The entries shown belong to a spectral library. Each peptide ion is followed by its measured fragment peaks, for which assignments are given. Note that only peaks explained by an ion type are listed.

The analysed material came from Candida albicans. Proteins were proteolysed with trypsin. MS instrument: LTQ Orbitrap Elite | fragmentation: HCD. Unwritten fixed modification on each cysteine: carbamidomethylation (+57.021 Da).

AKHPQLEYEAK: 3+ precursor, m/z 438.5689
<peaks>
101.07;7% [imm(Q)]
102.06;18% [imm(E)]
110.07;39% [imm(H)]
129.10;77% [y1-H2O]
130.09;30% [y1-NH3]
136.08;100% [imm(Y)]
147.11;31% [y1]
200.14;13% [b2]
218.15;28% [y2]
226.12;20% [PQ internal]
235.12;7% [HP internal]
243.14;5% [LE internal]
265.12;8% [EY-CO internal]
293.11;11% [EY internal]
319.19;13% [b3-H2O]
329.18;12% [y3-H2O]
337.20;5% [b3]
339.20;4% [PQL internal]
347.19;5% [y3]
468.25;4% [PQLE internal]
489.25;5% [y8++]
510.26;14% [y4]
562.31;5% [b5]
621.29;6% [y5-H2O]
639.30;9% [y5]
752.38;6% [y6]
863.42;4% [y7-NH3]
977.49;4% [y8]
</peaks>
ID confidence: 99%